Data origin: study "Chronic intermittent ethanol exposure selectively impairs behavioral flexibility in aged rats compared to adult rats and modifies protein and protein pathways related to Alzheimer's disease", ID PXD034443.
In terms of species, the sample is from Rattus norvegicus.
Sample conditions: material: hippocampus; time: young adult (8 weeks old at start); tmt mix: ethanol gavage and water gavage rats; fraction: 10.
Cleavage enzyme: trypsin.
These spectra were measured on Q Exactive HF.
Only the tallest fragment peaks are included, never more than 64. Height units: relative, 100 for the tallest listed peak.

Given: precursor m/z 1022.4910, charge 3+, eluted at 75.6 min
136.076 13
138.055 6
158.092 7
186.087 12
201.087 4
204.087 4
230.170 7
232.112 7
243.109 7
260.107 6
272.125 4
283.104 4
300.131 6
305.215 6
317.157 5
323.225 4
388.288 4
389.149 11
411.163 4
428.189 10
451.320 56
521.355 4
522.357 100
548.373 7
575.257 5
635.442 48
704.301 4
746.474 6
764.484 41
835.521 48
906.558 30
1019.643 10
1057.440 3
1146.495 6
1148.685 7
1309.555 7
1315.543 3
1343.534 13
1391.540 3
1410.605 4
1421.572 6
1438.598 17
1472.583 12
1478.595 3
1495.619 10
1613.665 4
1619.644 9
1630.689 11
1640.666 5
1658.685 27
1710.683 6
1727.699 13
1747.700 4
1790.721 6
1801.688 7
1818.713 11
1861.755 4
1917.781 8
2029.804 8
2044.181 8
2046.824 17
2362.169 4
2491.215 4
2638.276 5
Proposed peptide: NANQFEGNDRYEGYC[Carbamidomethyl]VELAAEIAK[TMTpro] - 99%
PTMs: carbamidomethylation on C15 and a TMTpro tag on K24; Calculated mass: 3064.4521 Da; Precursor mass error: -0.3 ppm; Bond coverage: 19 of 23; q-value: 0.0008; Source protein: Glutamate receptor 1 (Gria1, P19490); Protein positions: 425-448; Precursor neutral mass: 3064.451 Da; Order not shown by the fragments: N1-A2, G7-R10
Labelled peaks: imm(Y) 136.076, a2 158.092, b2 186.087, int AE 201.087, int C[Carbamidomethyl]V-CO 232.112, int NQ 243.109, int C[Carbamidomethyl]V 260.107, int AAE 272.125, b3-NH3 283.104, b3 300.131, cleaved tag 305.215, int C[Carbamidomethyl]VE 389.149, b4-NH3 411.163, b4 428.189, y1 451.320, y2 522.357, b5 575.257, y3 635.442, b6 704.301, y4-H2O 746.474, y4 764.484, y5 835.521, y6 906.558, y7 1019.643, b10 1146.495, y8 1148.685, b11 1309.555, a12 1410.605, b12-NH3 1421.572, b12 1438.598, b13-NH3 1478.595, b13 1495.619, a14 1630.689, b14-H2O 1640.666, b14 1658.685, a15 1790.721, b15-NH3 1801.688, b15 1818.713, b16 1917.781, b17-NH3 2029.804, b17 2046.824, y18 2362.169, y19 2491.215, y20 2638.276